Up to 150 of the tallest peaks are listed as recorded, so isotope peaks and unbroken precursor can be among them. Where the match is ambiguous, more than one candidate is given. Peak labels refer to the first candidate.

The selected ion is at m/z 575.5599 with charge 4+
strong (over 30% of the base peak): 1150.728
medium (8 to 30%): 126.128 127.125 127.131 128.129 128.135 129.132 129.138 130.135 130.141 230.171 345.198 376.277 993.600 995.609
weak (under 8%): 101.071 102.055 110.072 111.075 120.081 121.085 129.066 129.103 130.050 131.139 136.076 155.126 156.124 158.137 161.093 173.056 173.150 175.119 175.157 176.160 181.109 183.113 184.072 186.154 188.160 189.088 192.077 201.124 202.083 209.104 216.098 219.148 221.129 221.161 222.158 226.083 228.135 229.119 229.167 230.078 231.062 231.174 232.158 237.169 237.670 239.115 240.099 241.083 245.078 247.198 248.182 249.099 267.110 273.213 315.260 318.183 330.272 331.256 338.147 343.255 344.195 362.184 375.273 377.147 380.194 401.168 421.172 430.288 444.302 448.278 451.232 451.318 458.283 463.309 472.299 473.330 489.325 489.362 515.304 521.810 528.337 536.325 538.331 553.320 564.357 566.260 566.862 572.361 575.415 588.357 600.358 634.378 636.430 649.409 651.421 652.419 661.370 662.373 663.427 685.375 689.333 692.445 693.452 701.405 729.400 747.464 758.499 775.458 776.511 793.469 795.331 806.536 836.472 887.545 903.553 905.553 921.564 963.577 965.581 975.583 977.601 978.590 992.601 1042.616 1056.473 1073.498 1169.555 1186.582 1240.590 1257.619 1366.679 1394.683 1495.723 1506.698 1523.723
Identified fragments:
101.071 → imm(Q)
102.055 → imm(E)
110.072 → imm(H)
111.075 → imm(H) isotope
126.128 → reporter
127.125 → reporter
127.131 → reporter
128.129 → reporter
128.135 → reporter
129.132 → reporter
129.138 → reporter
130.135 → reporter
130.141 → reporter
131.139 → reporter
230.171 → cleaved tag
231.174 → cleaved tag isotope
232.158 → y2++
315.260 → a1
343.255 → b1
376.277 → y1
444.302 → a2
463.309 → y2
472.299 → b2
521.810 → y7++
564.357 → y3
572.361 → a3
600.358 → b3
662.373 → y10-H2O++
663.427 → y4
689.333 → b10-NH3++
701.405 → a4
729.400 → b4
758.499 → y5-H2O
776.511 → y5
887.545 → y6-H2O
905.553 → y6
1042.616 → y7
1056.473 → b7-NH3
1073.498 → b7
1169.555 → b8-NH3
1186.582 → b8
1240.590 → b9-NH3
1257.619 → b9
1366.679 → a10
1394.683 → b10
1495.723 → a11
1506.698 → b11-NH3
1523.723 → b11
Top candidate: (+229.16)-LEQENDDLAHELVTSK(+229.16) (0.99)
Modifications: a TMT 6/10/11-plex tag on the N-terminus and a TMT 6/10/11-plex tag on K16 | Precursor neutral mass: 2298.210 Da | Order not shown by the fragments: N5-D7

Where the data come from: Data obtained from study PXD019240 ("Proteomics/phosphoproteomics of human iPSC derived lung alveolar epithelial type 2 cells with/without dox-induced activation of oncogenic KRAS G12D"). The sample material stems from Homo sapiens. Conditions of this sample: strain: iPSC line with NKX2-1 GFP and SFTPC tdTomato reporters; material: iPSC-derived alveolar epithelial type 2 cells; genotype: doxycycline-inducible KRAS G12D in AAVS1; extract: whole proteome; tmt mix: doxycycline vs vehicle. Proteins were cut into peptides with trypsin. The experiment used Q Exactive HF-X as its mass spectrometer. Charge deconvolution was applied to those fragments whose charge was readable.